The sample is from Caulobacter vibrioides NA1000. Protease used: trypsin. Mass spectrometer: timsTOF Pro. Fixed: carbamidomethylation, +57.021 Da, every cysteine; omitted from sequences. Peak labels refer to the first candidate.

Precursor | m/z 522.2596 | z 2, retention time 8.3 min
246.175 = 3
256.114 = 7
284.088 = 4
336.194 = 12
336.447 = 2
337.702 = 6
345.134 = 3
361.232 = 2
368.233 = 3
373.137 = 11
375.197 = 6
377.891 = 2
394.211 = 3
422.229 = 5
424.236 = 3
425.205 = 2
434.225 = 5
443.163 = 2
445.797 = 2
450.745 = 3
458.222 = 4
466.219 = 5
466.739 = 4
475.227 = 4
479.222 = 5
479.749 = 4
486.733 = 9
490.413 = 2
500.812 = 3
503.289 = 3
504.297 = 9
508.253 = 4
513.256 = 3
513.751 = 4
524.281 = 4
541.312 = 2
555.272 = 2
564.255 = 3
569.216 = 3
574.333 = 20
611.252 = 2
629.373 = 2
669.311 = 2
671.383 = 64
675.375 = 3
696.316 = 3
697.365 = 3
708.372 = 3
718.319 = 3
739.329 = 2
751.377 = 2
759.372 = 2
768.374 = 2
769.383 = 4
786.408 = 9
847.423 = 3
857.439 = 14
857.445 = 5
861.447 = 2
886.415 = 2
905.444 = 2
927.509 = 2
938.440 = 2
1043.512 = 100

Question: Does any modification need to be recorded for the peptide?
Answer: None.

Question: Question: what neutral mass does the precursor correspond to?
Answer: That works out to 1042.505 Da: (m/z − 1.00728) × 2.

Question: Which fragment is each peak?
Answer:
- 1043.512: p
- 671.383: y6
- 574.333: y5
- 336.194: y6 2+
- 373.137: b4
- 486.733: y9 2+
- 786.408: y7
- 375.197: y3
- 857.445: y8
- 513.751: p-NH3 2+
- 769.383: y7-NH3
- 503.289: y4
- 513.256: p-H2O 2+
- 669.311: b7

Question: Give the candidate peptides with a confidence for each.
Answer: ADADPAKAER, 99%

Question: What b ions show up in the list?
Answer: b4 and b7.